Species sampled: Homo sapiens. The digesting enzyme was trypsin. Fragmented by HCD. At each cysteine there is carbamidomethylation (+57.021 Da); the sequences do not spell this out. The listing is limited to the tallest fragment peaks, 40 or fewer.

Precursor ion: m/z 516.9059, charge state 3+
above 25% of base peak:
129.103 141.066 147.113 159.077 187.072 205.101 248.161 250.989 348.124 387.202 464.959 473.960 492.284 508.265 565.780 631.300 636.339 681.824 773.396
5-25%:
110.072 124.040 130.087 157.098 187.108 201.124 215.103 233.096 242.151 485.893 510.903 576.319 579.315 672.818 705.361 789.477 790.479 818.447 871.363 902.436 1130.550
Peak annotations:
147.11,y1 +K
248.16,y2 +T
492.28,y4 +PF
579.32,y5 +S
636.34,y6 +G
773.40,y7 +H
387.20,y7++
902.44,y8 +Q(deam)
508.27,y9++ +L
1130.55,y10 +D
565.78,y10++
631.30,y11++ +M
681.82,y12++ +T
187.07,b2 +GE
129.10,y1-H2O
130.09,y1-NH3
672.82,y12-H2O++
159.08,a2
510.90,precursor-H2O+++
205.10,int. TM-CO
233.10,int. TM
348.12,int. TMD
110.07,imm. H
Top hit: GETMDLQ(deam)HGSPFTK (0.99)
Modified residues: deamidation on Q7
Formula: C66H101N17O24S
Theoretical neutral mass: 1547.6926 Da
Precursor error: +2.1 ppm
Source protein: L-lactate dehydrogenase A-like 6B (LDHAL6B, Q9BYZ2)
Taxon: Homo sapiens
Order taken from the database: G1-E2, P11-F12